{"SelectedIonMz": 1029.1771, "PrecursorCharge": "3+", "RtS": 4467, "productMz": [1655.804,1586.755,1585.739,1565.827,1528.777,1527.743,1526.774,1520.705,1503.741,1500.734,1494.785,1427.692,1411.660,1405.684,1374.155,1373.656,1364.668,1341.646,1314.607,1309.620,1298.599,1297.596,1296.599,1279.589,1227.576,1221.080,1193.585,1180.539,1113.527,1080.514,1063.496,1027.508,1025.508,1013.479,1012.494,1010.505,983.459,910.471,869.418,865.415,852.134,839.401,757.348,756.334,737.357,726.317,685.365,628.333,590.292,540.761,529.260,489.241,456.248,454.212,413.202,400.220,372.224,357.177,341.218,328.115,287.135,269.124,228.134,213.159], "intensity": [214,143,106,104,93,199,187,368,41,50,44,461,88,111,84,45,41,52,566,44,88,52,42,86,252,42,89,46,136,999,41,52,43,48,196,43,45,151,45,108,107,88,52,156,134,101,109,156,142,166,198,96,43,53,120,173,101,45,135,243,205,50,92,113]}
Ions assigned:
- 454.21: y3+
- 756.33: y6+
- 869.42: y7+
- 983.46: y8+
- 1080.51: y9+
- 540.76: y9++
- 1520.71: y13+
- 213.16: b2+
- 341.22: b3+
- 1494.79: b13+
- 1565.83: b14+
- 1063.50: y9-NH3+
- 1227.58: y21-H2O++
- 328.12: int(PDD)
Best hit: IVQATTLLTM(+15.99)DKYAPDDIPNINSTC(+57.02)FK (90%)
Chemical formula: C135H217N33O45S2
Mass error: -1.7 ppm
Explained intensity: 32%
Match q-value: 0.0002
Species: Homo sapiens
Observed mass: 3084.509 Da
Residues the ladder does not order: I1-V2, A4-Y13, P15-I18, N22-T24, C25-K27
Likely also present: ATNIEVLSNTFQFTNEAR, charge 2, m/z 1028.01; its peaks: b3+ 287.14, b4+ 400.22, y4+ 489.24, b5+ 529.26, y5+ 590.29, b6+ 628.33, y6+ 737.36, y7+ 865.42, y9+ 1113.53, y11+ 1314.61, y12+ 1427.69, y14+ 1655.80

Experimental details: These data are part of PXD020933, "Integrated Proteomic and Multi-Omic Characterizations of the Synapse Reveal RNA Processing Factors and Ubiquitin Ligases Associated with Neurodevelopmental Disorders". Organisms in this study: Homo sapiens and Mus musculus. The study maps the composition of the excitatory synapse by proteomics of postsynaptic density (PSD) preparations from human iPSC-derived induced neurons and third-trimester fetal human cortex. It also maps the interactors of the neurodevelopmental disorder proteins CUL3 and DDX3X by immunoprecipitation from adult mouse cortex, with IgG as control. Experimental condition: strain: hiPSC-derived induced neurons; material: induced neurons; time: 3 weeks; extract: postsynaptic density fraction. Proteolytic enzyme: trypsin. Tandem mass spectra were obtained on Q Exactive by means of HCD fragmentation.